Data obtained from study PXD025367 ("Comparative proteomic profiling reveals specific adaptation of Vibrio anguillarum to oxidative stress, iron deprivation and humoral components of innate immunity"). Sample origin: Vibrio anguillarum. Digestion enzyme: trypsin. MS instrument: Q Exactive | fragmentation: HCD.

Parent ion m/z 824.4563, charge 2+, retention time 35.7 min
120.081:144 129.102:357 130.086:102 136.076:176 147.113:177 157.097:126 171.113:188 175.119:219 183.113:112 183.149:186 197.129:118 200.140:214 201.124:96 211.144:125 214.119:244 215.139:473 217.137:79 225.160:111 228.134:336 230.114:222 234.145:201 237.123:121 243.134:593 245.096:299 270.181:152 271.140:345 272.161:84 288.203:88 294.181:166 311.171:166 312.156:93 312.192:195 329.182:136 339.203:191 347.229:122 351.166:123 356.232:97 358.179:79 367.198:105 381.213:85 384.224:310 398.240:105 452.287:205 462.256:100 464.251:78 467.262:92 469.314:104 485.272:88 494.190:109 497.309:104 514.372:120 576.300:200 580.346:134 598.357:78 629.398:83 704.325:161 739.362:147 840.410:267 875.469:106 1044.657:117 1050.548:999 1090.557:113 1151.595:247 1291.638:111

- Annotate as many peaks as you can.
  y9 1050.548
y1-H2O 129.102
GVN internal 271.140
b4 384.224
y7 840.410
y10 1151.595
y2 234.145
y5 576.300
LTP internal 312.192
b2 171.113
y1 147.113
Y immonium 136.076
NLT-H2O internal 311.171
LTP-H2O internal 294.181
PITYND internal 704.325
b3 270.181
y6 739.362
NLT internal 329.182
b6-H2O 580.346
y3 347.229
TYND internal 494.190
b4-NH3 367.198
b5 497.309
a5 469.314
y1-NH3 130.086
y4 462.256
a4 356.232
b6 598.357

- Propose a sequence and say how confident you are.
  * LGVNLTPITYNDLSK | 99%
Likely interfering peptide: IEISNSQMDDLIIR (2+), giving y1 175.119, b2 243.134, y2 288.203, y4 514.372, y5 629.398, y7 875.469, y9 1090.557, y11 1291.638